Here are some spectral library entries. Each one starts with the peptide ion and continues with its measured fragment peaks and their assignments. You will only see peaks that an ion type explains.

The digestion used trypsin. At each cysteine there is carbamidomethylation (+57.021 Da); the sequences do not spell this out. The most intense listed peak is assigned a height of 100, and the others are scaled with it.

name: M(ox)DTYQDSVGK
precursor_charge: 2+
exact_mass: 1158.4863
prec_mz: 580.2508
mzs: [129.102, 130.086, 136.076, 147.113, 186.123, 199.071, 204.134, 245.059, 263.070, 300.119, 303.202, 346.106, 364.117, 390.234, 505.261, 615.311, 616.294, 633.318, 796.384, 897.431, 1012.448]
intensities: [73, 34, 37, 46, 18, 61, 100, 13, 89, 14, 40, 18, 39, 48, 60, 13, 58, 64, 67, 53, 14]
ion: ["y1-18", "y1-17", "Imm-Y", "y1", "y2-18", "b2-64", "y2", "b2-18", "b2", "b3-64", "y3", "b3-18", "b3", "y4", "y5", "y6-18", "y6-17", "y6", "y7", "y8", "y9"]
Confidence: 0.99

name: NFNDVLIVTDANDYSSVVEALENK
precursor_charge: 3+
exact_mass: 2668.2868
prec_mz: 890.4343
mzs: [120.081, 129.102, 130.086, 136.075, 147.113, 185.164, 199.180, 201.123, 213.159, 215.139, 217.081, 227.175, 230.077, 234.123, 243.133, 261.155, 262.118, 301.114, 316.149, 329.145, 372.187, 390.198, 442.227, 491.188, 503.281, 562.260, 573.229, 574.318, 590.254, 685.347, 686.309, 703.356, 799.397, 915.484, 1075.561, 1238.626, 1353.649, 1467.691]
intensities: [38, 23, 11, 100, 23, 11, 13, 14, 17, 12, 19, 17, 14, 44, 15, 44, 24, 15, 11, 16, 32, 38, 12, 32, 32, 12, 11, 59, 26, 13, 22, 63, 22, 14, 76, 35, 19, 15]
ion: ["Imm-F", "y1-18", "y1-17", "Imm-Y", "y1", "int. VL-28", "int. LI-28", "int. VT", "int. VL", "int. LE-28", "int. TD", "int. LI", "int. ND", "a2", "int. LE", "y2", "b2", "int. DAN", "int. VTD", "int. NDV", "y3-18", "y3", "int. NDVL", "b4", "y4", "a5", "b5-17", "y5", "b5", "y6-18", "b6-17", "y6", "b7-17", "b8", "y10", "y11", "y12", "y13"]
Confidence: 0.99